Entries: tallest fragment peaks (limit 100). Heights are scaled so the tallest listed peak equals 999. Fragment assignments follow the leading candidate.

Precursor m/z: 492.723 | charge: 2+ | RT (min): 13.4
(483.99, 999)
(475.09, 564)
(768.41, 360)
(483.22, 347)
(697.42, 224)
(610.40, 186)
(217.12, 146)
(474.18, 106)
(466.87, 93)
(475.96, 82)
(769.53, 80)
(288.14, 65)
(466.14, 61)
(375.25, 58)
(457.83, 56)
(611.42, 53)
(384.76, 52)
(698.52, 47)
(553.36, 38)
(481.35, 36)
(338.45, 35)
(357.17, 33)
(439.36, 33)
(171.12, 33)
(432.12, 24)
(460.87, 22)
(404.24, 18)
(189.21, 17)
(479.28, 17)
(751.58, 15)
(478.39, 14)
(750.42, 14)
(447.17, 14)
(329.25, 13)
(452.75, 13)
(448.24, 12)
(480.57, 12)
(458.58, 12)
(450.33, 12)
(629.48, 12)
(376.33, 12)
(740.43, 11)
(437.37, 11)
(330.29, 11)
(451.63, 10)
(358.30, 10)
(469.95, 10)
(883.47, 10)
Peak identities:
338.45 y2 +YR
439.36 y3 +T
553.36 y4 +N
610.40 y5 +G
697.42 y6 +S
768.41 y7 +A
384.76 y7^2
217.12 b2 +TD
288.14 b3 +A
375.25 b4 +S
432.12 b5 +G
357.17 b4-H2O
483.99 p-H2O^2
358.30 b4-H2O+i
376.33 b4+i
611.42 y5+i
698.52 y6+i
769.53 y7+i
Best hit: TDASGNTYR
Confidence: 99%
Mods: none
Theoretical neutral mass: 983.4308 Da
Cleavages seen: 6 of 8
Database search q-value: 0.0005
Source protein: Putative cell wall binding repeat-containing protein (SAMN02745229_04032, A0A1M6G673)
Observed mass: 983.431 Da
Stretches of unproven order: T1-D2, Y8-R9

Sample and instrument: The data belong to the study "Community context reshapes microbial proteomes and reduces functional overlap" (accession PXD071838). The proteins were cleaved with trypsin. Peptides were fragmented with CID. Low-resolution MS/MS; allow 0.5 m/z on fragment masses.